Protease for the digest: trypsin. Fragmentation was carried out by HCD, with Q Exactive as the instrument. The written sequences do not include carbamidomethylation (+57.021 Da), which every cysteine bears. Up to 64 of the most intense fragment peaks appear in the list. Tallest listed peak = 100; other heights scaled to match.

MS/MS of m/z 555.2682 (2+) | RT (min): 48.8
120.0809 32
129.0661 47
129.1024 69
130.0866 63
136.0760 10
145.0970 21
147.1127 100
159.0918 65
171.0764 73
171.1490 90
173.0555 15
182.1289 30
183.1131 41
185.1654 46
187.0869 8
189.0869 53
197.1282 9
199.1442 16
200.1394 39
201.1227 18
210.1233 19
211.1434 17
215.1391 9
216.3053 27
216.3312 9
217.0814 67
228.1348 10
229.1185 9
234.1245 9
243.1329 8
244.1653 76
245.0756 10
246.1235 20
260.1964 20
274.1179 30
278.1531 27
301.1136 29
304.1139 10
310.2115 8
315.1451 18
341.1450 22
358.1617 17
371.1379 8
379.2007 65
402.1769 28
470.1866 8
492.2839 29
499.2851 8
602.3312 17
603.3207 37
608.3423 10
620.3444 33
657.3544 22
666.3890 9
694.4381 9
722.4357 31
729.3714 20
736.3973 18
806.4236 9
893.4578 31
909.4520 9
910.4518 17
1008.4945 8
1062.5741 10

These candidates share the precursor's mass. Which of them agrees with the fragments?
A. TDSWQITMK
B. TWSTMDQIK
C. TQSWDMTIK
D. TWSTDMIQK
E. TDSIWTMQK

The answer is A. Matches among the b and y ions: 9 for A, 3 for B, 4 for C, 2 for D and 6 for E.

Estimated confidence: firm
Fragment annotation: y(1)-H2O = 129.1024; y(1)-NH3 = 130.0866; y(1) = 147.1127; imm(W) = 159.0918; a(2) = 189.0869; b(2) = 217.0814; y(2) = 278.1531; b(3) = 304.1139; y(3) = 379.2007; int SWQ = 402.1769; y(4) = 492.2839; y(5)-H2O = 602.3312; y(5)-NH3 = 603.3207; y(5) = 620.3444; y(6) = 806.4236; y(7) = 893.4578